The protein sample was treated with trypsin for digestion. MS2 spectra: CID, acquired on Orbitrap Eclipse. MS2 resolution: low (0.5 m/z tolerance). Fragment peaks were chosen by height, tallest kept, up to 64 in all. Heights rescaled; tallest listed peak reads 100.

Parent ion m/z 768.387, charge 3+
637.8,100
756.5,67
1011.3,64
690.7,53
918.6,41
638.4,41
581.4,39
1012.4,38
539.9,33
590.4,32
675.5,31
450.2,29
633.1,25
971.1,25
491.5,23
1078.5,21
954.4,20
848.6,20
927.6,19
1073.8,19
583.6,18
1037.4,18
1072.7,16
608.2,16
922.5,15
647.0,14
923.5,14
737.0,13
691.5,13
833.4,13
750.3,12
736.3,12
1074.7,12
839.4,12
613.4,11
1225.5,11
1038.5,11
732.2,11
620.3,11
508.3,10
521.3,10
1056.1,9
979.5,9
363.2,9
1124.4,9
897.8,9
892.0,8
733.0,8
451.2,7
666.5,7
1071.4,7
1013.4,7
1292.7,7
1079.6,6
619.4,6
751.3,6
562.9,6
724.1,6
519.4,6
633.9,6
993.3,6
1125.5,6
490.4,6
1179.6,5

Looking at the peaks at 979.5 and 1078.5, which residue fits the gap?
Delta = 99.0; match: valine (V) (residue mass 99.1).

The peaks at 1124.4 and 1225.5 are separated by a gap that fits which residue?
Spacing 101.1 -> threonine (T), residue mass 101.0.

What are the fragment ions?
[(363.2, "y3 +TSR"), (450.2, "y4 +S"), (521.3, "y5 +A"), (608.2, "y6 +S"), (954.4, "y9 +DAC[+57.0215]"), (1011.3, "y10 +G"), (1124.4, "y11 +L"), (562.9, "y11 2+"), (1225.5, "y12 +T"), (613.4, "y12 2+"), (519.4, "b2 +[+304.2071]-TL"), (620.3, "b3 +T"), (979.5, "b7"), (1078.5, "b8 +V"), (539.9, "b8 2+"), (1179.6, "b9 +T"), (1292.7, "b10 +L"), (647.0, "b10 2+"), (675.5, "b11 2+ +G"), (848.6, "b14 2+ +DAC[+57.0215]"), (892.0, "b15 2+ +S"), (927.6, "b16 2+ +A"), (971.1, "b17 2+ +S"), (750.3, "y7-H2O"), (993.3, "y10-H2O"), (637.8, "b10-H2O 2+"), (666.5, "b11-H2O 2+"), (724.1, "b12-H2O 2+"), (918.6, "b16-H2O 2+"), (1056.1, "b19-H2O 2+"), (833.4, "b6-H2O or y17-H2O 2+"), (839.4, "y8 or b14-H2O 2+"), (451.2, "y4 M+1"), (1012.4, "y10 M+1"), (1079.6, "b8 M+1"), (1125.5, "y11 M+1")]

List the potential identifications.
[+304.2071]-TLTSSGQVTLGDAC[+57.0215]SASTSR 0.99

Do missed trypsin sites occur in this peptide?
No site was missed.

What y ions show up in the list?
y3, y4, y5, y6, y9, y10, y11 and y12.

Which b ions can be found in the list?
b2, b3, b7, b8, b9, b10, b11, b14, b15, b16 and b17.